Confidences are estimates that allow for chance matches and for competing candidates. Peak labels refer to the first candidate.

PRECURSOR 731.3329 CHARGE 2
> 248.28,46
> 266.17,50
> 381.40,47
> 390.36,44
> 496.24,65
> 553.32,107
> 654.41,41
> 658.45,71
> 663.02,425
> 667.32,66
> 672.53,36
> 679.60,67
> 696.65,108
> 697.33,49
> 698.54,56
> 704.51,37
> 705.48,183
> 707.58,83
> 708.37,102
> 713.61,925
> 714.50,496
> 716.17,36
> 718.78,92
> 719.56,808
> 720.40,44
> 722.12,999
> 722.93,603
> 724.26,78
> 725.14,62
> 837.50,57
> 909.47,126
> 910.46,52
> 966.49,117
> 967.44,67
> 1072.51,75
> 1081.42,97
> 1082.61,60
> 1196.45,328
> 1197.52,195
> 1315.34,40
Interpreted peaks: 248.28 b2-18 | 266.17 b2 | 381.40 b3 | 390.36 y4 | 496.24 b4 | 553.32 y5 | 658.45 b12^2 | 663.02 y12^2 | 705.48 y7-18 | 722.12 precursor-18^2 | 837.50 y8 | 909.47 b8 | 910.46 b8 M+1 | 966.49 y9 | 967.44 y9 M+1 | 1072.51 b9 | 1081.42 y10 | 1082.61 y10 M+1 | 1196.45 y11 | 1197.52 y11 M+1
Peptide candidates: {"HKDDENAVYGGEK": "99%"}
Modifications: none; Molecular formula: C61H92N18O24; Calculated mass: 1460.6532 Da; Mass error: -1.3 ppm; Explained intensity: 46%; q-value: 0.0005; Protein's organism: Butyrivibrio fibrisolvens; Stretches of unproven order: N6-V8, G10-E12

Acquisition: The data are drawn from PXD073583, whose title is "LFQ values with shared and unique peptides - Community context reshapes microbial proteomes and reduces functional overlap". Enzyme used for proteolysis: trypsin. The fragments were produced by CID. Fragment m/z values are accurate only to about 0.5.